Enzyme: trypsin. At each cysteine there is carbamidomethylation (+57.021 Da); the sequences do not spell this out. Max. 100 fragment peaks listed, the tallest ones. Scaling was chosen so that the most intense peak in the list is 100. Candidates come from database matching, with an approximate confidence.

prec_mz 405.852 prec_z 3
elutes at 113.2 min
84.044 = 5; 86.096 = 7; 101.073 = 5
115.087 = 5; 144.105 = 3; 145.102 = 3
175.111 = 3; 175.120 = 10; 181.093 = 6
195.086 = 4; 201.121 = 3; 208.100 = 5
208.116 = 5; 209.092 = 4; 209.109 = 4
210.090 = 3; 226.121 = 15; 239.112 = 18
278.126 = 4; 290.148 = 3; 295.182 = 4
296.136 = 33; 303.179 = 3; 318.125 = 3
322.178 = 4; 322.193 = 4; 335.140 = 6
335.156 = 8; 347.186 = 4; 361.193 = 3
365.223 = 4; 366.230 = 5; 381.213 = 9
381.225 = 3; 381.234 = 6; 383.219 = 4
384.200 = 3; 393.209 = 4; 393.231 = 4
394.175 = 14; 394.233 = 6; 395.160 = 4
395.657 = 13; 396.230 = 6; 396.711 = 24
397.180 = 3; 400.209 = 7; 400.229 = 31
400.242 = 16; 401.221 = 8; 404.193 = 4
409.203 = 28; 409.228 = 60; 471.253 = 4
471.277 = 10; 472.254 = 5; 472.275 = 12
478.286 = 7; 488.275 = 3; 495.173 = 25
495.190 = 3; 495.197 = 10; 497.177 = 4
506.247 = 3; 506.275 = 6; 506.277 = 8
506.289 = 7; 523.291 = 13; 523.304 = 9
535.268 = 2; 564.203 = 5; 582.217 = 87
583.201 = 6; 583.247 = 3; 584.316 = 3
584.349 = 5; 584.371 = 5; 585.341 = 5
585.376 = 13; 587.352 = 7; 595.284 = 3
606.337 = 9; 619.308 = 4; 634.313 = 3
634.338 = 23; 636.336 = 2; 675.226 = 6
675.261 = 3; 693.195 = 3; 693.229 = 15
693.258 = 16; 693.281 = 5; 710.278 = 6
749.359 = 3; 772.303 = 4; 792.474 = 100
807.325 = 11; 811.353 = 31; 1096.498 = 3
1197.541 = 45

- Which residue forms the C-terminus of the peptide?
  R = arginine.

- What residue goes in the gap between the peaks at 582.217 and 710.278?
  For a gap of 128.061, the match is glutamine (Q), with residue mass 128.059.

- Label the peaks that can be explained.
  175.12 = y1, 335.16 = y2, 495.17 = y3, 582.22 = y4, 710.28 = y5, 807.33 = y6, 239.11 = b2, 296.14 = b3, 409.23 = b4, 506.28 = b5, 634.34 = b6, 361.19 = b7²⁺, 318.13 = y2-NH3, 564.20 = y4-H2O, 693.26 = y5-NH3, 395.16 = y6-H2O²⁺, 395.66 = y6-NH3²⁺, 1096.50 = y9-H2O, 278.13 = b3-H2O, 488.28 = b5-H2O, 381.23 = a4, 478.29 = a5, 606.34 = a6, 396.23 = internal GIPQ, 84.04 = imm. Q-NH3, 86.10 = imm. L/I, 101.07 = imm. Q

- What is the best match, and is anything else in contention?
  THGIPQSCCR (99%)